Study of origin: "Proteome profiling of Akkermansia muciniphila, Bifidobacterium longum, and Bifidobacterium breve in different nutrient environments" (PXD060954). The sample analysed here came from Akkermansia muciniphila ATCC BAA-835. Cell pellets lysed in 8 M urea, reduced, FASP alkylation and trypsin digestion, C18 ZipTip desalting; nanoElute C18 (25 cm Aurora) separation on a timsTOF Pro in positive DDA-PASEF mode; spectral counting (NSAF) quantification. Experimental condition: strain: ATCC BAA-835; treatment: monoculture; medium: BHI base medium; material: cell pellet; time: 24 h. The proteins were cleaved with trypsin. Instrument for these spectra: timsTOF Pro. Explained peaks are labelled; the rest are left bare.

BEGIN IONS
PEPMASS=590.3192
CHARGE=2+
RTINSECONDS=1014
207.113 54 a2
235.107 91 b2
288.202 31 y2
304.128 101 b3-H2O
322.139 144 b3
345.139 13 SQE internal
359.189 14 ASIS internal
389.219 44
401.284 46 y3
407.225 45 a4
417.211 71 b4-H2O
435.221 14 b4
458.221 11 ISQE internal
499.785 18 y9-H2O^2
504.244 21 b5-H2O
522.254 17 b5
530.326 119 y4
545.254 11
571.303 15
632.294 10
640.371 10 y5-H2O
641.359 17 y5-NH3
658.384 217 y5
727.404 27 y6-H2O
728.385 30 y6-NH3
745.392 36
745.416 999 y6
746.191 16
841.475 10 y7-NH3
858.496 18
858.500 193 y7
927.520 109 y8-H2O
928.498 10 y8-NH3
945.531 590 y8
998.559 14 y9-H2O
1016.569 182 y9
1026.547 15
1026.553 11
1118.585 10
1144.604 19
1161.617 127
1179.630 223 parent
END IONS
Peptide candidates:
- YASISQEILR (0.99)
Modifications: none
Monoisotopic mass: 1178.6295 Da
Mass error: -4.8 ppm
Backbone bonds with an ion: 8 of 9
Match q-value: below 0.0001
Protein: Cycloartenol synthase-like protein (Amuc_0525, B2UNZ3)
Position in protein: 36-45
Species: Akkermansia muciniphila
Order not fixed by the main ion series: L9-R10